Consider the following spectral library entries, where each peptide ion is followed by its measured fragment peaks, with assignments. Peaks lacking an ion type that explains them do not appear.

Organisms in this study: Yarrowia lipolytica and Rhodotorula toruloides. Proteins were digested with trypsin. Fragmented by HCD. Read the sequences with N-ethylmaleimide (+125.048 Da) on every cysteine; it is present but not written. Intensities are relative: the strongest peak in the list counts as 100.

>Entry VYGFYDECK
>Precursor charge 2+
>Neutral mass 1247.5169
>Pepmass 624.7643
mz           rel. int.    label
======================================
120.080      17.0         Imm-F
129.102      2.4          y(1)-H2O
130.087      1.8          y(1)-NH3
136.075      43.2         Imm-Y
147.112      5.5          y(1)
235.144      56.6         a(2)
263.139      11.7         b(2)
320.161      6.5          b(3)
375.169      8.1          y(2)
486.205      3.2          y(3)-H2O
504.213      5.5          y(3)
575.225      3.0          y(8)^2
619.240      5.6          y(4)
782.302      19.5         y(5)
929.370      9.2          y(6)
986.391      100.0        y(7)
1149.456     30.1         y(8)
$$$$
Confidence: 99%

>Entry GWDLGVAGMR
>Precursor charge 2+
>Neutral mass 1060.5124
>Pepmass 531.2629
mz           rel. int.    label
======================================
159.091      6.0          Imm-W
175.119      9.4          y(1)
201.123      4.1          internal-DL-CO
216.113      29.9         a(2)
229.117      3.0          internal-DL
244.108      49.5         b(2)
302.115      4.7          internal-WD
359.135      64.3         b(3)
363.181      15.7         y(3)
434.218      36.2         y(4)
444.227      3.4          a(4)
472.220      4.6          b(4)
529.241      4.2          b(5)
533.287      18.8         y(5)
590.307      92.0         y(6)
628.306      2.9          b(6)
703.391      43.6         y(7)
800.403      4.7          y(8)-H2O
818.418      100.0        y(8)
$$$$
Confidence: 99%

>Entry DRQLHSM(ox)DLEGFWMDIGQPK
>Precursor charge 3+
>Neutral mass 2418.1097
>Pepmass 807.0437
mz           rel. int.    label
======================================
159.091      11.4         Imm-W
226.154      8.5          y(2)-H2O
244.165      51.7         y(2)
325.671      11.0         b(5)^2
369.190      10.3         b(6)^2
429.246      23.3         y(4)
442.706      23.1         b(7)^2
479.232      8.6          y(8)-NH3^2
487.742      10.5         y(8)^2
500.219      100.0        b(8)^2
513.279      15.2         b(4)
542.330      25.6         y(5)
556.762      46.6         b(9)^2
621.283      88.2         b(10)^2
649.795      76.1         b(11)^2
650.336      41.7         b(5)
657.358      32.6         y(6)
723.331      66.2         b(12)^2
785.712      40.9         precursor-CH4SO^3
788.394      62.2         y(7)
801.043      49.8         precursor-H2O^3
801.368      11.7         precursor-NH3^3
816.368      37.9         b(13)^2
881.896      15.3         b(14)^2
930.391      7.9          b(15)-H2O^2
935.429      8.2          b(8)-CH4SO
939.403      60.9         b(15)^2
953.922      16.3         y(16)^2
974.480      71.3         y(8)
1024.458     16.2         b(17)^2
1088.488     29.8         b(18)^2
1112.529     8.4          b(9)
1121.542     25.2         y(9)
1178.568     76.6         y(10)
1241.568     7.0          b(10)
1298.592     10.8         b(11)
1307.617     38.8         y(11)
1420.713     11.3         y(12)
1445.650     17.7         b(12)
$$$$
Confidence: 99%

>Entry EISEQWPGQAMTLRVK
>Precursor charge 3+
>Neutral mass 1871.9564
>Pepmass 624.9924
mz           rel. int.    label
======================================
129.101      13.7         y(1)-H2O
147.112      5.0          y(1)
189.086      5.9          internal-SE-CO
199.070      9.5          internal-SE-H2O
215.138      51.6         a(2)
217.081      19.2         internal-SE
225.123      6.5          b(2)-H2O
243.133      7.3          b(2)
257.123      4.6          internal-GQA
258.107      6.1          internal-EQ
283.139      6.6          internal-PGQ
312.153      7.0          b(3)-H2O
327.129      6.5          internal-SEQ-H2O
345.139      19.7         internal-SEQ
441.199      5.3          b(4)-H2O
502.289      7.6          y(9)^2
531.218      8.4          internal-SEQW
542.303      4.7          y(10)-NH3^2
550.815      100.0        y(10)^2
569.255      6.0          b(5)-H2O
616.414      8.5          y(5)
635.341      9.0          y(11)-NH3^2
643.854      69.7         y(11)^2
698.880      10.4         y(12)-H2O^2
699.372      22.3         y(12)-NH3^2
707.883      20.3         y(12)^2
747.454      10.8         y(6)
755.336      4.6          b(6)-H2O
763.397      5.7          y(13)-H2O^2
772.408      10.5         y(13)^2
807.413      6.8          y(14)-NH3^2
815.921      89.5         y(14)^2
818.490      13.5         y(7)
1003.571     11.1         y(9)
1100.621     56.2         y(10)
1286.702     4.9          y(11)
$$$$
Confidence: 99%